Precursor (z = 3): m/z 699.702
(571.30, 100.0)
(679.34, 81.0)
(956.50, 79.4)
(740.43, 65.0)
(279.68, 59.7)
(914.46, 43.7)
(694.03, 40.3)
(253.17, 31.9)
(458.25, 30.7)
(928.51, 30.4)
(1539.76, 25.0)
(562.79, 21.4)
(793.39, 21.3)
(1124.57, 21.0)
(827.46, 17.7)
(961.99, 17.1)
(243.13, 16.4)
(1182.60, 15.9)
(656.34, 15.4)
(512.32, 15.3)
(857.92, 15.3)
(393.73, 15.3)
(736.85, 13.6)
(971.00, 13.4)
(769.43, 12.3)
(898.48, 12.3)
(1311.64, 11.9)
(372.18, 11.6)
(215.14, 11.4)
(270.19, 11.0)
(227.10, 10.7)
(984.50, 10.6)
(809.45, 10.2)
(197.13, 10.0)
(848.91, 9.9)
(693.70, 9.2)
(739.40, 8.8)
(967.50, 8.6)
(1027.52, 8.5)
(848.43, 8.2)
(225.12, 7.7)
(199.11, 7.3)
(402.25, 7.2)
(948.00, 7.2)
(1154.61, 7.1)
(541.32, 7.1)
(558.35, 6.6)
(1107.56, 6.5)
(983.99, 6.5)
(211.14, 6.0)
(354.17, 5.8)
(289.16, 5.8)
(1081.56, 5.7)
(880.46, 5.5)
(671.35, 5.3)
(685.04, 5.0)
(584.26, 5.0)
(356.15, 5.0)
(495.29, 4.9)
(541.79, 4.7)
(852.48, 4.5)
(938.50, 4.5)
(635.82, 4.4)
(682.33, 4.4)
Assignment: LRLEIDSEPEELDRINR
Posterior probability: 99%
Modifications: none | Molecular formula: C88H149N27O32 | Monoisotopic mass: 2096.0862 Da | Bonds covered: 13 of 16 | Protein's organism: Chlorobaculum tepidum | Precursor neutral mass: 2096.084 Da
Peaks accounted for:
(571.30, 100.0) <y9 2+>
(679.34, 81.0) <y11 2+>
(956.50, 79.4) <b8>
(740.43, 65.0) <b6>
(279.68, 59.7) <y4 2+>
(914.46, 43.7) <y15 2+>
(694.03, 40.3) <parent-NH3 3+>
(253.17, 31.9) <b2-NH3>
(458.25, 30.7) <y7 2+>
(928.51, 30.4) <a8>
(1539.76, 25.0) <b13>
(562.79, 21.4) <y9-NH3 2+>
(793.39, 21.3) <y13 2+>
(1124.57, 21.0) <y9-NH3>
(827.46, 17.7) <b7>
(961.99, 17.1) <b16 2+>
(243.13, 16.4) <int. LE>
(1182.60, 15.9) <b10>
(656.34, 15.4) <y5-NH3>
(512.32, 15.3) <b4>
(857.92, 15.3) <y14 2+>
(393.73, 15.3) <y6 2+>
(736.85, 13.6) <y12 2+>
(971.00, 13.4) <?>
(769.43, 12.3) <y6-NH3>
(898.48, 12.3) <y7-NH3>
(1311.64, 11.9) <b11>
(372.18, 11.6) <int. EEL>
(215.14, 11.4) <int. LE-CO>
(270.19, 11.0) <b2>
(227.10, 10.7) <int. EP>
(984.50, 10.6) <?>
(809.45, 10.2) <b7-H2O>
(197.13, 10.0) <?>
(848.91, 9.9) <y14-H2O 2+>
(693.70, 9.2) <parent-H2O 3+>
(739.40, 8.8) <?>
(967.50, 8.6) <?>
(1027.52, 8.5) <y8-NH3>
(848.43, 8.2) <b14 2+>
(225.12, 7.7) <int. LE-H2O>
(199.11, 7.3) <int. EP-CO>
(402.25, 7.2) <y3>
(948.00, 7.2) <?>
(1154.61, 7.1) <a10>
(541.32, 7.1) <y4-NH3>
(558.35, 6.6) <y4>
(1107.56, 6.5) <?>
(983.99, 6.5) <y16-NH3 2+>
(211.14, 6.0) <?>
(354.17, 5.8) <int. EEL-H2O>
(289.16, 5.8) <y2>
(1081.56, 5.7) <?>
(880.46, 5.5) <?>
(671.35, 5.3) <?>
(685.04, 5.0) <?>
(584.26, 5.0) <int. PEELD>
(356.15, 5.0) <int. EPE>
(495.29, 4.9) <b4-NH3>
(541.79, 4.7) <?>
(852.48, 4.5) <?>
(938.50, 4.5) <b8-H2O>
(635.82, 4.4) <y10 2+>
(682.33, 4.4) <?>

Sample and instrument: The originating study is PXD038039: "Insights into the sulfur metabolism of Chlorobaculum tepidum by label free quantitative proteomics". The sample comes from Chlorobaculum tepidum TLS. Sample conditions: material: whole cell lysate; time: 40 hours post incubation. For digestion, trypsin was used. How were the ions fragmented? By HCD.